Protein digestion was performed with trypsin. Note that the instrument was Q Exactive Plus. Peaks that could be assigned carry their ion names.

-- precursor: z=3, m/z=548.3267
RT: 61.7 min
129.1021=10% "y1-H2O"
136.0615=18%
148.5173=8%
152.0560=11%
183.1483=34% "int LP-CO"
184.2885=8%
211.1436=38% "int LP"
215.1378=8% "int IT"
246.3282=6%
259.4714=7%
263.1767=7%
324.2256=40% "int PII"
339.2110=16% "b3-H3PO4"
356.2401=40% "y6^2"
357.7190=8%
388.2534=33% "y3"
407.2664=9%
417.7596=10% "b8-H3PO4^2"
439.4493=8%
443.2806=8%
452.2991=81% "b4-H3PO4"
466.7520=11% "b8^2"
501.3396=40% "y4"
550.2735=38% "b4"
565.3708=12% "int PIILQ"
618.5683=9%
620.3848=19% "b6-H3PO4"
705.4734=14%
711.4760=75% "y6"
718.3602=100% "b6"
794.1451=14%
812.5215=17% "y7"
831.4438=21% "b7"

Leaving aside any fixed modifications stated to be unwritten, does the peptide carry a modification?
Yes. To report: phosphorylation on T3.

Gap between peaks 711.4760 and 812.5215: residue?
The gap equals 101.0455 and corresponds to threonine (T), which has a residue mass of 101.0477.

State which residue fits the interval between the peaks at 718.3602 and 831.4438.
For a gap of 113.0836, the match is leucine or isoleucine (L/I), with residue mass 113.0841.

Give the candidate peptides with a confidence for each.
RVT(ph)LPAITPIILQK
Chance of being right: 99%

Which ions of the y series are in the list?
y3, y4, y6 and y7.

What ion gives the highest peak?
That's b6 at m/z 718.3602, in other words the first 6 residues (RVTLPA), charge 1+.